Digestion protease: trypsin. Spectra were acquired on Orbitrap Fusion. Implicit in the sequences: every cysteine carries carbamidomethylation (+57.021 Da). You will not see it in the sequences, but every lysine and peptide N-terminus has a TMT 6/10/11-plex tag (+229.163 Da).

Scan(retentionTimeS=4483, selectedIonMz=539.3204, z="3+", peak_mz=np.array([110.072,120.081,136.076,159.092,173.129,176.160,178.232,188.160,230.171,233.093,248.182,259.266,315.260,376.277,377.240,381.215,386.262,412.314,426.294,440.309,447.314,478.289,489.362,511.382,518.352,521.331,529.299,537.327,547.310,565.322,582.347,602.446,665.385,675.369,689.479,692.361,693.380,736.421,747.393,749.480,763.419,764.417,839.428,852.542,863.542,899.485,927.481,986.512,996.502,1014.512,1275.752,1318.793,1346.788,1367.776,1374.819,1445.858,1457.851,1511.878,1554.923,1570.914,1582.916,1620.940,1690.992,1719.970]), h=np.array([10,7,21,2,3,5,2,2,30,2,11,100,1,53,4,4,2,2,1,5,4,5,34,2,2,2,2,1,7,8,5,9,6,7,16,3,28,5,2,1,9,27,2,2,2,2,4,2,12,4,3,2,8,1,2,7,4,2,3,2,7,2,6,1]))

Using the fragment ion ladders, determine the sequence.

The 3+ precursor at m/z 539.3204 corresponds to a neutral mass of 1614.939 Da.

Reading from the C-terminal end, the y series starts at water plus a proton (19.018):
y1 376.277: +357.259 = K(+229.16)
y2 489.362: +113.085 = L/I
y3 602.446: +113.084 = L/I
y4 689.479: +87.033 = S
y5 852.542: +163.063 = Y
The last y ion falls 763.40 short of MH+, which corresponds to a gap that this step does not resolve

b ions, from the N-terminus, starting at a proton (1.007):
b1 377.240: +376.233 = F with the terminal +229.16
b2 478.289: +101.049 = T
b3 565.322: +87.033 = S
b4 693.380: +128.058 = Q
b5 764.417: +71.037 = A
b6 927.481: +163.064 = Y
b7 1014.512: +87.031 = S
Beyond the last b ion, up to the whole peptide (MH+, less water): 583.42 = a gap that this step does not resolve

Answer: the peptide is FTSQAYSLLK, with calculated mass 1614.939 Da. The mass differences alone cannot distinguish L from I.

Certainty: 99%
Assignments: 376.277 [y1]; 489.362 [y2]; 230.171 [whole tag]; 693.380 [b4]; 764.417 [b5]; 136.076 [Y immonium]; 689.479 [y4]; 996.502 [b7-H2O]; 602.446 [y3]; 565.322 [b3]; 547.310 [b3-H2O]; 675.369 [b4-H2O]; 120.081 [F immonium]; 665.385 [a4]; 736.421 [a5]; 478.289 [b2]; 1014.512 [b7]; 927.481 [b6]; 377.240 [b1]; 852.542 [y5]; 986.512 [a7]; 747.393 [b5-NH3]; 899.485 [a6]; 537.327 [a3]